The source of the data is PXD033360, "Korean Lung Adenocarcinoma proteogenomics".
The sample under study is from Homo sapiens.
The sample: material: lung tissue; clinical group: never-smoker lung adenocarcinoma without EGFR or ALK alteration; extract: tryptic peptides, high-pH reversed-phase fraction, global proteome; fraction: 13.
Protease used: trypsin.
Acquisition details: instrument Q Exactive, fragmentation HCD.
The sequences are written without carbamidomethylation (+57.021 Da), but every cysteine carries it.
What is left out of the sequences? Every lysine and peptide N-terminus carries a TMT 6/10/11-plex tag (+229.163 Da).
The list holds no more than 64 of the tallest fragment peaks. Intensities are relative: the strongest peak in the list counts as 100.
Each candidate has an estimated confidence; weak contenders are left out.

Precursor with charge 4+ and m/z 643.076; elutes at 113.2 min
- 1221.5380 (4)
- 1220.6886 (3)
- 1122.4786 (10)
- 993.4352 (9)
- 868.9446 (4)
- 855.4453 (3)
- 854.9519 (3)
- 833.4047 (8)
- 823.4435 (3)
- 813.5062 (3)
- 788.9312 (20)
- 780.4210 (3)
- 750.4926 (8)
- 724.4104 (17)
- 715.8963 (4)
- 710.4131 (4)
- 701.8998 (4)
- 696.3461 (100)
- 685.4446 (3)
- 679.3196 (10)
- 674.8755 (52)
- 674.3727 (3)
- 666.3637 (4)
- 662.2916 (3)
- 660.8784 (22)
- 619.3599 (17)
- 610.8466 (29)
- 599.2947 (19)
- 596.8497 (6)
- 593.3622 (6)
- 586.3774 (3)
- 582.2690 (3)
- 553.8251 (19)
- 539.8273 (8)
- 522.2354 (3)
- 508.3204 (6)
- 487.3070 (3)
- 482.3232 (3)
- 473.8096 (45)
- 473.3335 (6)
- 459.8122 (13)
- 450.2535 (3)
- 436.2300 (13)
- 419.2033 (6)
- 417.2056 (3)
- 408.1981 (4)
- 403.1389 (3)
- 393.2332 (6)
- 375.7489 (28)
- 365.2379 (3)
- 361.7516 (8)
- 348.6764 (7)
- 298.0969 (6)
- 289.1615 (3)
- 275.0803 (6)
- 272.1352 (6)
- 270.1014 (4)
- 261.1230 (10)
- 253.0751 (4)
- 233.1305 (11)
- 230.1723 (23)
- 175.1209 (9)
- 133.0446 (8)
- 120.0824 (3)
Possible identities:
- YKPVCNQVECHPYFNR | 99%
Calculated monoisotopic mass: 2568.2772 Da
Share of listed intensity explained: 79%
Backbone bonds with an ion: 14 of 15
Organism: Homo sapiens
Order taken from the database: P3-V4
Marked peaks: F immonium = 120.0824; C(cam) immonium = 133.0446; y1 = 175.1209; cleaved tag = 230.1723; PY-CO internal = 233.1305; PY internal = 261.1230; CH-CO internal = 270.1014; y2-NH3 = 272.1352; CN internal = 275.0803; y2 = 289.1615; CH internal = 298.0969; y5^2+ = 348.6764; a1 = 365.2379; b2^2+ = 375.7489; b1 = 393.2332; CNQ internal = 403.1389; y6^2+ = 417.2056; y3-NH3 = 419.2033; y3 = 436.2300; b4^2+ = 473.8096; PYFN internal = 522.2354; b5^2+ = 553.8251; y4-NH3 = 582.2690; y4 = 599.2947; b6^2+ = 610.8466; b7-NH3^2+ = 666.3637; b7^2+ = 674.8755; y5-NH3 = 679.3196; y5 = 696.3461; b8-NH3^2+ = 715.8963; b8^2+ = 724.4104; b2 = 750.4926; b9-NH3^2+ = 780.4210; b9^2+ = 788.9312; y6 = 833.4047; b10^2+ = 868.9446; y7 = 993.4352; y8 = 1122.4786; b6 = 1220.6886; y9 = 1221.5380